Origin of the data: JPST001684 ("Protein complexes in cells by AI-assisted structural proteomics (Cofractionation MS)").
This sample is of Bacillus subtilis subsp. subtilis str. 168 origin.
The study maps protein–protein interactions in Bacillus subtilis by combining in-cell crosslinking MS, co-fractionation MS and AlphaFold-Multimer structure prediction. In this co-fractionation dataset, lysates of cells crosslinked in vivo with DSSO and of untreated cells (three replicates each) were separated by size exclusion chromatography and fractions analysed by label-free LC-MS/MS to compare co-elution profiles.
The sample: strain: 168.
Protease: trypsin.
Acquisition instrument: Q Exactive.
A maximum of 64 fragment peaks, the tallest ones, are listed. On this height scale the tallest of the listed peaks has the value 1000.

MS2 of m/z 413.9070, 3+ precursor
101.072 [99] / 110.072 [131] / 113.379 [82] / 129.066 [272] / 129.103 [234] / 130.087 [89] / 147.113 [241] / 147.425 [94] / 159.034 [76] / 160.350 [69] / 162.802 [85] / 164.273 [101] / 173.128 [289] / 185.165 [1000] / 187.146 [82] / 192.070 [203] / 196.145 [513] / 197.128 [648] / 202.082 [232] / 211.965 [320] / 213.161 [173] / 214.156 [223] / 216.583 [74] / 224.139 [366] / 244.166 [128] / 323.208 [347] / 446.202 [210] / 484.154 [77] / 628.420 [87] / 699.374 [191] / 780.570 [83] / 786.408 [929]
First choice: QIVISSDRPPK (prob. 90%)
Elemental formula: C54H94N16O17 | Precursor mass error: +0.7 ppm | Backbone bonds with an ion: 4 of 10 | Protein match: Chromosomal replication initiator protein DnaA (dnaA, P05648) | Location: 242-252 | Observed mass: 1238.699 Da
What each peak is: {"y1": 147.113, "y2": 244.166, "y6": 699.374, "y7": 786.408, "y1-H2O": 129.103, "y1-NH3": 130.087, "b2-H2O": 224.139, "b3-H2O": 323.208, "a1": 101.072, "a2": 214.156, "internal SSDR": 446.202}